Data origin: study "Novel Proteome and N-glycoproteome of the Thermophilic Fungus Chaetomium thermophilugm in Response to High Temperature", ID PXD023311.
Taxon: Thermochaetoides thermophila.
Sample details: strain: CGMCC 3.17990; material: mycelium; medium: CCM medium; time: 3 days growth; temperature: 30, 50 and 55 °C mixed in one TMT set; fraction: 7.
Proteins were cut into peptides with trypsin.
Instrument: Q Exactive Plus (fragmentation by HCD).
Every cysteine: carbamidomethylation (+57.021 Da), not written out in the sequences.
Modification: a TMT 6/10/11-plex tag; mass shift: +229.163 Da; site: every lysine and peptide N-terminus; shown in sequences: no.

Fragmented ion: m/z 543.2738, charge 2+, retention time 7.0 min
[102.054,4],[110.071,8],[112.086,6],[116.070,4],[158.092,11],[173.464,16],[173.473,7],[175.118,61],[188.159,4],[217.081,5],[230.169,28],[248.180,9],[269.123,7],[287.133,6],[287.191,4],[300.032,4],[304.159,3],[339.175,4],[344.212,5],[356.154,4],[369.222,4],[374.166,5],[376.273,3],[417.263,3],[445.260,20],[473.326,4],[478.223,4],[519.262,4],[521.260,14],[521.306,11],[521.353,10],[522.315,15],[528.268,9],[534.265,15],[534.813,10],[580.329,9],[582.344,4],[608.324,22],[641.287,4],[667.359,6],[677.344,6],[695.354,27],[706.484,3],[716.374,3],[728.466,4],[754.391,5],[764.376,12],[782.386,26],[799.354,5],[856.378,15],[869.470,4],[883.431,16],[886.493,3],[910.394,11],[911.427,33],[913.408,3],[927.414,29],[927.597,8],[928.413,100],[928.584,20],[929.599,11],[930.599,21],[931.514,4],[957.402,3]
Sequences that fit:
1. GGTYSSER (99%)
Mods: only the fixed ones; Molecular formula: C42[13C]4H73N12[15N]O17; Theoretical neutral mass: 1084.5352 Da; Precursor error: -2.0 ppm; Explained intensity: 46%; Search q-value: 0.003; Protein match: Glucanase (CTHT_0031000, G0S477); Residues: 263-270; Protein's organism: Chaetomium thermophilum; Neutral mass: 1084.533 Da; Cleavage: one end was not made by the enzyme; Stretches of unproven order: none
Fragment ions:
* 102.05 = Imm-E
* 112.09 = Imm-R-NH3
* 158.09 = y1-NH3
* 175.12 = y1
* 230.17 = tag ion
* 287.13 = y2-NH3
* 287.19 = b1
* 304.16 = y2
* 344.21 = b2
* 374.17 = y3-NH3
* 417.26 = a3
* 445.26 = b3
* 478.22 = y4
* 534.27 = precursor-H2O^2+
* 580.33 = a4
* 608.32 = b4
* 641.29 = y5
* 667.36 = a5
* 677.34 = b5-H2O
* 695.35 = b5
* 754.39 = a6
* 764.38 = b6-H2O
* 782.39 = b6
* 799.35 = y7
* 883.43 = a7
* 911.43 = b7